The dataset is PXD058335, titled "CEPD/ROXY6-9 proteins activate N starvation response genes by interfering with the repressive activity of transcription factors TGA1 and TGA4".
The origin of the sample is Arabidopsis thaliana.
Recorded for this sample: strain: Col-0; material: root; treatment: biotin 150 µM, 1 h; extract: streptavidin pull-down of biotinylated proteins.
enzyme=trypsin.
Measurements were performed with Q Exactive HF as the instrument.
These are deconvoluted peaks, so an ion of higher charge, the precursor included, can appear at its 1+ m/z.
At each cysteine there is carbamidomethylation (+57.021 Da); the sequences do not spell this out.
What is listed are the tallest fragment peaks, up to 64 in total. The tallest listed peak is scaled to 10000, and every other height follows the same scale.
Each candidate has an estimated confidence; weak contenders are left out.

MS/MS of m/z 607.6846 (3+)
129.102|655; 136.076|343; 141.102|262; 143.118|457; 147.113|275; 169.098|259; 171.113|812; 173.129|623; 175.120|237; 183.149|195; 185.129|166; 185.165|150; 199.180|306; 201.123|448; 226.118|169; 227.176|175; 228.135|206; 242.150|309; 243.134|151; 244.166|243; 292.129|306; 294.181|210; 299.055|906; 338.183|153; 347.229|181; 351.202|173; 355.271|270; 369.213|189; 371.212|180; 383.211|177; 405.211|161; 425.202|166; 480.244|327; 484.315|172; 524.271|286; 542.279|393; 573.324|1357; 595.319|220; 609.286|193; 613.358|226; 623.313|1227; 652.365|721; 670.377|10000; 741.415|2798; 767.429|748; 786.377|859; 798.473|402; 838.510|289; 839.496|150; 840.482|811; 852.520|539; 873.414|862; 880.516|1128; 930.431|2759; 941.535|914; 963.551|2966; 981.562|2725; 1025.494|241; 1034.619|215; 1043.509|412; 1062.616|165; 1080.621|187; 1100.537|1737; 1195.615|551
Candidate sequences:
- KIIEEGPITVAPPETVK: 0.99
Mods: none
Elemental formula: C83H141N19O26
Monoisotopic mass: 1820.0295 Da
Mass error: +1.3 ppm
Explained intensity: 68%
Cleavages seen: 11 of 16
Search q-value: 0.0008
Neutral mass: 1820.032 Da
Peak assignments:
  129.10 y1-H2O+
  141.10 internal AP-CO
  143.12 internal VA-CO
  147.11 y1+
  169.10 internal AP
  171.11 internal VA
  173.13 internal TV-CO
  199.18 internal II-CO
  201.12 internal TV
  227.18 internal II
  243.13 internal IE
  347.23 y3+
  355.27 b3+
  369.21 internal GPIT
  371.21 y7++
  425.20 internal PPET
  484.32 b4+
  524.27 internal PPETV
  573.32 y5+
  613.36 b5+
  652.37 b6-H2O+
  670.38 b6+
  741.42 y7+
  767.43 b7+
  840.48 y8+
  852.52 a8+
  880.52 b8+
  941.54 y9+
  963.55 b9-H2O+
  981.56 b9+
  1062.62 b10-H2O+
  1080.62 b10+